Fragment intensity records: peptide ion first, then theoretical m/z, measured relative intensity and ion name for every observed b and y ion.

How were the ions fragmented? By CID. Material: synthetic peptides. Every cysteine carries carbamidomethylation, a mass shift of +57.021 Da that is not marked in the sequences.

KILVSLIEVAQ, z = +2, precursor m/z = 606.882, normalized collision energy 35
> 1066.687 100 "b10"
> 767.539 89 "b7"
> 995.650 86 "b9"
> 454.339 54 "b4"
> 446.225 50 "y4"
> 759.425 45 "y7"
> 218.114 31 "y2"
> 896.582 31 "b8"
> 654.455 28 "b6"
> 559.309 24 "y5"
> 498.329 14 "b9++"
> 533.847 14 "b10++"
> 541.371 14 "b5"
> 858.493 14 "y8"
> 317.182 11 "y3"
> 672.393 10 "y6"
> 355.270 7 "b3"
> 971.577 5 "y9"
> 242.186 2 "b2"
> 448.794 2 "b8++"

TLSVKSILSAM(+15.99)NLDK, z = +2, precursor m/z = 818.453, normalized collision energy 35
> 1107.571 100 "y10"
> 794.371 76 "y7"
> 711.387 62 "y13++"
> 907.455 60 "y8"
> 842.535 32 "b8"
> 1020.539 30 "y9"
> 1235.666 30 "y11"
> 707.339 26 "y6"
> 618.337 22 "y11++"
> 636.302 22 "y5"
> 729.451 22 "b7"
> 616.366 20 "b6"
> 667.871 18 "y12++"
> 1489.793 18 "b14"
> 929.567 14 "b9"
> 745.400 12 "b14++"
> 1261.682 12 "b12"
> 529.334 10 "b5"
> 1000.604 10 "b10"
> 767.929 8 "y14++"
> 1147.639 8 "b11"
> 1421.767 8 "y13"
> 262.140 6 "y2"
> 302.171 6 "b3"
> 375.224 6 "y3"
> 401.239 6 "b4"
> 489.267 6 "y4"
> 687.887 6 "b13++"
> 1374.766 6 "b13"
> 397.689 4 "y7++"
> 574.323 4 "b11++"
> 631.345 4 "b12++"
> 421.771 2 "b8++"
> 554.289 2 "y10++"
> 1334.735 2 "y12"

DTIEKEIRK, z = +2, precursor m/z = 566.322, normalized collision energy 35
> 508.809 100 "y8++"
> 545.341 48 "y4"
> 673.436 45 "y5"
> 416.298 42 "y3"
> 493.269 42 "b8++"
> 802.478 41 "y6"
> 458.285 33 "y7++"
> 716.346 25 "b6"
> 459.209 17 "b4"
> 985.531 12 "b8"
> 401.743 9 "y6++"
> 217.082 6 "b2"
> 303.214 6 "y2"
> 330.166 6 "b3"
> 915.562 6 "y7"
> 337.221 4 "y5++"
> 587.304 4 "b5"
> 829.430 4 "b7"

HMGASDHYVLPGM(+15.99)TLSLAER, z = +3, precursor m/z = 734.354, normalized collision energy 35
> 1090.556 100 "y10"
> 556.253 93 "b10++"
> 499.711 84 "b9++"
> 545.782 78 "y10++"
> 1111.499 42 "b10"
> 450.177 41 "b8++"
> 966.978 26 "y18++"
> 1203.640 14 "y11"
> 998.415 13 "b9"
> 368.645 12 "b7++"
> 602.324 11 "y11++"
> 706.808 10 "b13++"
> 1032.498 10 "y19++"
> 575.315 8 "y5"
> 599.224 7 "b6"
> 604.779 7 "b11++"
> 688.399 7 "y6"
> 789.446 7 "y7"
> 993.503 7 "y9"
> 269.107 5 "b2"
> 633.290 5 "b12++"
> 813.874 5 "b15++"
> 1302.709 5 "y12"
> 757.332 4 "b14++"
> 801.919 4 "y14++"
> 936.482 4 "y8"
> 375.199 3 "y3"
> 651.858 3 "y12++"
> 857.390 3 "b16++"
> 899.346 3 "b8"
> 902.949 3 "y16++"
> 949.450 3 "b18++"
> 488.283 2 "y4"
> 913.932 2 "b17++"
> 1013.972 2 "b19++"
> 1208.552 2 "b11"
> 304.162 1 "y2"
> 397.165 1 "b4"
> 468.745 1 "y8++"
> 497.255 1 "y9++"
> 736.283 1 "b7"
> 859.433 1 "y15++"
> 938.467 1 "y17++"

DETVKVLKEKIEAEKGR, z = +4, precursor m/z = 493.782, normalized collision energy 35
> 576.684 100 "y15+++"
> 543.002 19 "y14+++"
> 465.772 18 "y8++"
> 509.979 15 "y13+++"
> 530.293 9 "y9++"
> 428.590 7 "b11+++"
> 700.417 7 "y12++"
> 245.077 6 "b2"
> 467.280 6 "y12+++"
> 650.883 5 "y11++"
> 764.464 5 "y13++"
> 280.661 4 "y5++"
> 360.235 4 "y3"
> 594.341 4 "y10++"
> 706.903 4 "b12++"
> 180.621 3 "y3++"
> 348.197 3 "b9+++"
> 401.725 3 "y7++"
> 434.258 3 "y11+++"
> 521.793 3 "b9++"
> 619.698 3 "y16+++"
> 689.358 3 "y6"
> 232.140 2 "y2"
> 396.563 2 "y10+++"
> 560.315 2 "y5"
> 585.840 2 "b10++"
> 346.124 1 "b3"
> 471.605 1 "b12+++"
> 672.356 1 "b6"
> 802.442 1 "y7"

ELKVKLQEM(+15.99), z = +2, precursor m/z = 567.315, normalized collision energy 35
> 502.794 100 "y8++"
> 446.252 70 "y7++"
> 664.333 70 "y5"
> 763.402 70 "y6"
> 470.297 20 "b4"
> 536.238 20 "y4"
> 891.497 20 "y7"
> 295.096 10 "y2"

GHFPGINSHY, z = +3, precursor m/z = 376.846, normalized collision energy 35
> 305.161 100 "b6++"
> 520.215 98 "y4"
> 496.230 34 "b5"
> 260.611 31 "y4++"
> 362.182 19 "b7++"
> 609.314 18 "b6"
> 406.172 16 "y3"
> 317.153 6 "y5++"
> 248.619 2 "b5++"
> 319.140 2 "y2"
> 474.228 2 "b9++"
> 182.081 1 "y1"
> 342.156 1 "b3"
> 633.299 1 "y5"

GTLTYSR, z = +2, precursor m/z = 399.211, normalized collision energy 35
> 526.262 100 "y4"
> 320.177 79 "y5++"
> 639.346 68 "y5"
> 425.214 63 "y3"
> 370.701 42 "y6++"
> 373.208 42 "b4"
> 159.076 21 "b2"
> 262.151 16 "y2"
> 536.271 11 "b5"
> 272.160 5 "b3"

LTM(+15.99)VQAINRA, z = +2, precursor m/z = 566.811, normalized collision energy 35
> 522.287 100 "b9++"
> 544.320 86 "y5"
> 360.199 39 "y3"
> 459.745 39 "y8++"
> 510.269 39 "y9++"
> 672.379 39 "y6"
> 473.283 25 "y4"
> 1019.530 25 "y9"
> 461.243 21 "b4"
> 660.339 18 "b6"
> 771.447 18 "y7"
> 773.423 18 "b7"
> 362.174 14 "b3"
> 887.466 14 "b8"
> 246.156 11 "y2"
> 589.301 11 "b5"
> 918.483 11 "y8"
> 215.139 4 "b2"

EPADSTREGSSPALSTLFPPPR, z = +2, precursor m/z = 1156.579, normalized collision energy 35
> 1092.058 100 "y21++"
> 950.500 96 "y18++"
> 1008.013 8 "y19++"
> 466.277 7 "y4"
> 1426.769 7 "y14"
> 1043.532 6 "y20++"
> 1195.683 6 "y11"
> 1846.882 5 "b18"
> 1555.812 4 "y15"
> 613.346 2 "y5"
> 906.984 2 "y17++"
> 914.509 2 "y8"
> 1282.715 2 "y12"
> 757.348 1 "b7"
> 827.477 1 "y7"
> 856.460 1 "y16++"
> 886.390 1 "b8"
> 1027.594 1 "y9"
> 1117.476 1 "b11"
> 1369.747 1 "y13"

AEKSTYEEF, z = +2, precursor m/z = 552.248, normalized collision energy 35
> 938.410 100 "b8"
> 809.368 54 "b7"
> 903.409 40 "y7"
> 469.709 38 "b8++"
> 680.325 31 "b6"
> 166.086 24 "y1"
> 775.314 23 "y6"
> 517.262 18 "b5"
> 587.235 16 "y4"
> 201.087 14 "b2"
> 295.129 14 "y2"
> 424.171 13 "y3"
> 329.182 7 "b3"
> 452.208 6 "y7++"
> 416.214 5 "b4"
> 688.282 5 "y5"
> 259.134 4 "b5++"
> 405.187 2 "b7++"
> 516.730 1 "y8++"

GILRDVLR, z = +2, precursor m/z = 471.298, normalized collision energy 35
> 555.325 100 "b5"
> 387.271 92 "y3"
> 767.477 81 "b7"
> 175.119 40 "y1"
> 502.298 39 "y4"
> 654.393 25 "b6"
> 440.298 17 "b4"
> 327.700 15 "b6++"
> 442.787 12 "y7++"
> 386.245 9 "y6++"
> 171.113 6 "b2"
> 288.203 5 "y2"
> 329.703 5 "y5++"
> 284.197 3 "b3"
> 658.399 3 "y5"
> 384.242 2 "b7++"
> 771.484 1 "y6"